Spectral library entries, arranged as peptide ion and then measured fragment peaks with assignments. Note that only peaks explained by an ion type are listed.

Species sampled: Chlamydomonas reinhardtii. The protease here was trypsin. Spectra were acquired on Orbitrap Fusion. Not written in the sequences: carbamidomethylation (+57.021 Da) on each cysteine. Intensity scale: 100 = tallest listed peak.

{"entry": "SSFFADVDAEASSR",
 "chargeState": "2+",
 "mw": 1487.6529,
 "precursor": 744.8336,
 "x": [120.081, 175.118, 207.113, 235.107, 267.150, 295.143, 304.129, 322.140, 420.222, 620.296, 701.323, 735.326, 834.387, 949.417, 1020.454, 1167.513],
 "y": [100, 9, 14, 15, 9, 9, 47, 9, 9, 42, 8, 50, 14, 64, 71, 39],
 "ann": ["immonium F", "y1", "internal SF-CO", "internal SF", "internal FF-CO", "internal FF", "b3-H2O", "b3", "y4", "y6", "y13²⁺", "y7", "y8", "y9", "y10", "y11"]}
Est. probability: 0.99